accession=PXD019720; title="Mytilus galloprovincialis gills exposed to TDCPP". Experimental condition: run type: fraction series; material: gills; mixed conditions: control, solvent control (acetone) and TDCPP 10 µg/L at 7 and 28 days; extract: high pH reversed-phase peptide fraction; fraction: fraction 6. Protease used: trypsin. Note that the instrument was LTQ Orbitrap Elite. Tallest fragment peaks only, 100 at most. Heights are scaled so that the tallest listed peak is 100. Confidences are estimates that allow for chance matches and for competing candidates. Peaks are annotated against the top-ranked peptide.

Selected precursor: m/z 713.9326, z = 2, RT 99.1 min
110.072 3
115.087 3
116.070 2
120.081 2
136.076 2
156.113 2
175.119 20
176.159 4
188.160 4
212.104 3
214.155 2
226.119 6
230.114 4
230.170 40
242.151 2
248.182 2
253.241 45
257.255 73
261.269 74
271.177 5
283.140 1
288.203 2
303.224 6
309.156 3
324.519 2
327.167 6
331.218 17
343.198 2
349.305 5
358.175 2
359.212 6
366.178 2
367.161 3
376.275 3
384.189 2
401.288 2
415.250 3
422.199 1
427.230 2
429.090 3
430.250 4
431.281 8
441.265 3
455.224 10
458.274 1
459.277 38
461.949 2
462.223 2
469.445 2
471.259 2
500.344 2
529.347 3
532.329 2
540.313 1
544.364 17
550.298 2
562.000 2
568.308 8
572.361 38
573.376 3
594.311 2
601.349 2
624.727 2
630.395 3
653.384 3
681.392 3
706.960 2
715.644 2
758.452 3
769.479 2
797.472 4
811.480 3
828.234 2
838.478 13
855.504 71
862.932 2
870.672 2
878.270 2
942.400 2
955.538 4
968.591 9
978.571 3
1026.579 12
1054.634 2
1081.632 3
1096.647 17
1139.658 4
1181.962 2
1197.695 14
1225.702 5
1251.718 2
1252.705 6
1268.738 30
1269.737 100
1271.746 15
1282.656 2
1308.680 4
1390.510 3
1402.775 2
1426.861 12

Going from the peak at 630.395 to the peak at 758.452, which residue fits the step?
The spacing comes out at 128.057. That corresponds to glutamine (Q), residue mass 128.059.

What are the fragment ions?
y1 +R 175.119, y2 +I 288.203, y3 +I 401.288, y5 +GA 529.347, y6 +T 630.395, y7 +Q 758.452, y8 +P 855.504, y9 +I 968.591, y10 +Q 1096.647, b1 +(+229.16)-T 331.218, b2 +Q 459.277, b3 +I 572.361, b5 +PQ 797.472, b7 +TG 955.538, b8 +A 1026.579, b9 +I 1139.658, y2-NH3 271.177, y8-NH3 838.478, y10-NH3(2+) 540.313, b2-H2O 441.265, a1 303.224, a2 431.281, a3 544.364, a5 769.479, prec 1426.861, int(TGA-H2O) 212.104, int(TGA) 230.114, int(GAI) 242.151, int(PQT-H2O) 309.156, int(PQT) 327.167, int(TGAI) 343.198, int(QTGA) 358.175, int(PQTG) 384.189, int(PQTGA) 455.224, int(PQTGAI) 568.308, whole tag 230.170

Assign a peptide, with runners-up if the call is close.
(+229.16)-TQIPQTGAIIR (firm)

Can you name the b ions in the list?
b1, b2, b3, b5, b7, b8 and b9.

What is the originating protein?
Prostaglandin-H2 D-isomerase / glutathione transferase (MGAL_10B031995, A0A8B6BZQ5), residues 181 to 191; number of other genes with the same peptide: 1.

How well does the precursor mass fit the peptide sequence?
The expected m/z is 713.9326, making the error 0.0 ppm.

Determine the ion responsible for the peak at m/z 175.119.
The peak at m/z 175.119 is y1: the last residue (R), charge 1+.